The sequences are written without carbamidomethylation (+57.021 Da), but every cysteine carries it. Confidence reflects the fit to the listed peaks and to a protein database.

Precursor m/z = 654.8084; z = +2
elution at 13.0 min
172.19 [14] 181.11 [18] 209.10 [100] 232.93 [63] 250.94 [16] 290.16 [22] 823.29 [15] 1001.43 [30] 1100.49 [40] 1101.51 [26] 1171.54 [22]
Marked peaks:
- 1171.54: y8
- 209.10: b2
- 181.11: a2
Suggested sequence: HALYCRWM(ox)R (prob. 0.85)
Calculated monoisotopic mass: 1307.6016 Da; Explained intensity: 38%; Cleavages seen: 2 of 8; Taxon: Homo sapiens; Observed mass: 1307.602 Da; Order taken from the database: L3-R9

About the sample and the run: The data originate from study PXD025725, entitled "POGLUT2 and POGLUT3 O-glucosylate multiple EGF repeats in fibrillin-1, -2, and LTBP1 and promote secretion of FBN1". Taxon: Homo sapiens. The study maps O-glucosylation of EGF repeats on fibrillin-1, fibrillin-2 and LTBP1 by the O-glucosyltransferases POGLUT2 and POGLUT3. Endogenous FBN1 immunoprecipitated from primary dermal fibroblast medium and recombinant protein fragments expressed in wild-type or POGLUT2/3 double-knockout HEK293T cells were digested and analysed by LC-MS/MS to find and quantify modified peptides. Recorded for this sample: strain: HEK293T; material: recombinant protein purified from conditioned medium; genotype: POGLUT2 and POGLUT3 double knockout; protein: FBN1 N-terminal fragment. Digestion of the proteins employed trypsin. Acquisition details: instrument Q Exactive, fragmentation HCD.